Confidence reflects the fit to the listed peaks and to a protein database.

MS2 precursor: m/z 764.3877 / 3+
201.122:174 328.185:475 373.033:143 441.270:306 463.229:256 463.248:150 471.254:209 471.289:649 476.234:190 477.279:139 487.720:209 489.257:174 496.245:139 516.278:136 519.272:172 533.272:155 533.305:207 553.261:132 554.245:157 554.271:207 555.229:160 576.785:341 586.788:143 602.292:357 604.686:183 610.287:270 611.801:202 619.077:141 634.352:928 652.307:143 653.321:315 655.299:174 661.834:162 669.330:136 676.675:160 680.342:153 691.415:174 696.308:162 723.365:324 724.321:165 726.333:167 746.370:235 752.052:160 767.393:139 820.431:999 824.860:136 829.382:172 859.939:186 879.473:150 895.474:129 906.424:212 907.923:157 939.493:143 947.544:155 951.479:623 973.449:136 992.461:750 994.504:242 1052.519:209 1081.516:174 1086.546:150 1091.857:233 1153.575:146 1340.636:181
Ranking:
- DLVLLHGMDASSTMWYPNIK (prob. 90%)
Modifications: none
Calculated mass: 2290.1126 Da
Error: +12.5 ppm
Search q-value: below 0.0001
Observed mass: 2290.141 Da
Residues the ladder does not order: D1-V3, L5-H6, G7-M8, P17-K20
Fragment ions:
201.122 a2
328.185 b3
441.270 b4
471.289 y4
476.234 y7++
533.272 b10++
576.785 b11++
634.352 y5
661.834 b13-H2O++
691.415 b6
820.431 y6
829.382 b15++
879.473 b8
951.479 y7
973.449 y17-H2O++
994.504 b9
1052.519 y8
1340.636 b13

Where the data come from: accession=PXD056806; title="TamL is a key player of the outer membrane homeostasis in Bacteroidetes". The material is from Flavobacterium johnsoniae. Recorded for this sample: medium: CYE medium. Digestion was done with trypsin. Instrument used: timsTOF Pro.